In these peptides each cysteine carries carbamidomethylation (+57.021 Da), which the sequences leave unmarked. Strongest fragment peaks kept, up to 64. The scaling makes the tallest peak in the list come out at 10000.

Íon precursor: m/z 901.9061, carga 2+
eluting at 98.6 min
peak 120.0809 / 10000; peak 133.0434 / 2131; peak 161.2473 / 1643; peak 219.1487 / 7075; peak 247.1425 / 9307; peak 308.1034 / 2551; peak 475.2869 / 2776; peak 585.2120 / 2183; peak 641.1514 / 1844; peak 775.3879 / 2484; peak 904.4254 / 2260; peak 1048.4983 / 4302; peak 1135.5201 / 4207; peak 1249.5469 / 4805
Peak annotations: 120.0809 imm F, 133.0434 imm C(cam), 219.1487 a2, 247.1425 b2, 308.1034 int(FC), 475.2869 y4, 775.3879 y7, 904.4254 y8, 1048.4983 y10, 1135.5201 y11, 1249.5469 y12
Ranked matches:
1. VFFCNSGSEANDTQVK (confidence 0.90)
PTMs: only the fixed ones; Cleavages seen: 7 of 15; Organism: Physcomitrium patens; Neutral mass: 1801.798 Da

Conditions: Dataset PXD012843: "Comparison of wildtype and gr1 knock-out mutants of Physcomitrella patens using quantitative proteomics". The sample was taken from Physcomitrium patens. Experimental condition: material: protonema; treatment: low light; mixed genotypes: wild type background (plastid roGFP2 sensor line) and gr1 knockout. The digesting enzyme was trypsin. Run on Q Exactive, fragmented with HCD.